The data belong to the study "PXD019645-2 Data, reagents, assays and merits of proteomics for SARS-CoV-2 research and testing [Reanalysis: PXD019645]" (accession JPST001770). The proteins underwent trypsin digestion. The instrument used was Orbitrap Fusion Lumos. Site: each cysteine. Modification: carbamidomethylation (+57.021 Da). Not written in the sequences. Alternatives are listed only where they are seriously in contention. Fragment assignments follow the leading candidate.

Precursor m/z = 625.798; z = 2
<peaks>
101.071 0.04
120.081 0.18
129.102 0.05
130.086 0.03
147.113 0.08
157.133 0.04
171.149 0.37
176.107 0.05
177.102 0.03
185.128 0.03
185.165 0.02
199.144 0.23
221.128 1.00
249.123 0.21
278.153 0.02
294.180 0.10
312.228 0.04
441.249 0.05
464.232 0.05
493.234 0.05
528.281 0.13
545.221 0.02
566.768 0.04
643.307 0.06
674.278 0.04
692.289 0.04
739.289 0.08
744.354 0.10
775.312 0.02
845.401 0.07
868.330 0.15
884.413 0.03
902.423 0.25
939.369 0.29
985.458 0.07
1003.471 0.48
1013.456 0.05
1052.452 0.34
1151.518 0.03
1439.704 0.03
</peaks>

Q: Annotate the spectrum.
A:
171.149 a2
1052.452 y8
939.369 y7
199.144 b2
868.330 y6
739.289 y5
147.113 y1
464.232 y3
129.102 y1-H2O
312.228 b3
130.086 y1-NH3
1151.518 y9
278.153 y2

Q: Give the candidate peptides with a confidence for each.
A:
1) VVLAEDCWMK (99%)

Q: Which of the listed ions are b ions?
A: b2 and b3.